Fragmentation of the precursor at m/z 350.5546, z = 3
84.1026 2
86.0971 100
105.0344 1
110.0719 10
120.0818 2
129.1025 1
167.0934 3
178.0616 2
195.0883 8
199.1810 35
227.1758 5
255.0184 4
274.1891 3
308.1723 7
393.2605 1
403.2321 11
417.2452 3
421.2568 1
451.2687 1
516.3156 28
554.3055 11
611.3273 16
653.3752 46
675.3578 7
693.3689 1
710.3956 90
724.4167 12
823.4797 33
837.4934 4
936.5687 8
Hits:
1. LLIGHLERV 99%
Modified residues: none
Cleavages seen: 7 of 8
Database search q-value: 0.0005
Peak identities:
- 86.0971: imm. L/I
- 110.0719: imm. H
- 167.0934: int. GH-CO
- 195.0883: int. GH
- 199.1810: a2
- 227.1758: b2
- 274.1891: y2
- 308.1723: int. IGH
- 403.2321: y3
- 421.2568: int. LIGH
- 516.3156: y4
- 653.3752: y5
- 693.3689: y6-NH3
- 710.3956: y6
- 823.4797: y7
- 936.5687: y8

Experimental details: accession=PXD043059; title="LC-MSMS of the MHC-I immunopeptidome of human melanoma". The sample analysed here came from Homo sapiens. Experimental condition: extract: MHC class I immunoprecipitated peptides. Digestion protocol: none (no protease). Instrument of acquisition: orbitrap.